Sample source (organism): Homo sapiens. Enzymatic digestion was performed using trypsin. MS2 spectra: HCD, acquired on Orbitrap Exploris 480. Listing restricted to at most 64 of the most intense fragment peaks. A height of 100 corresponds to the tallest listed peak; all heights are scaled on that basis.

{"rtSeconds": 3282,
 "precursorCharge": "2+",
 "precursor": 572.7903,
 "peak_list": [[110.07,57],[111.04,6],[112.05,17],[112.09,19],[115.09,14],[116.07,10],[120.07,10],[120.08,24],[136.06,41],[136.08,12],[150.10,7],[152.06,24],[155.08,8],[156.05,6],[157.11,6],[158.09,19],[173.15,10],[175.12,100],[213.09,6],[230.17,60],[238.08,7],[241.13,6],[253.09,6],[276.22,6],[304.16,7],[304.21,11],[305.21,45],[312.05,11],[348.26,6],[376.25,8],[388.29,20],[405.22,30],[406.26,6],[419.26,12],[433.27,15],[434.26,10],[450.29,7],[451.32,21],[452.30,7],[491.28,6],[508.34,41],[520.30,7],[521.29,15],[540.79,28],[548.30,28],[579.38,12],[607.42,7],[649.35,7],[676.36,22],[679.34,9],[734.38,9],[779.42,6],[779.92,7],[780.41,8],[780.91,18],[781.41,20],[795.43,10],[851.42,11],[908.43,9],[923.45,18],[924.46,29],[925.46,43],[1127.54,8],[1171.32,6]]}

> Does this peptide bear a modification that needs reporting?
Yes - a TMTpro tag on the N-terminus and oxidation on M7.

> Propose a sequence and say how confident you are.
[TMTpro]-AGAGDFM[Oxidation]R 98%

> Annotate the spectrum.
175.12 y1; 376.25 b1; 433.27 b2; 676.36 b5; 157.11 y1-H2O; 158.09 y1-NH3; 405.22 y3-CH4SO; 348.26 a1; 540.79 prec-CH4SO++; 112.09 immonium R-NH3; 120.08 immonium F; 305.21 intact tag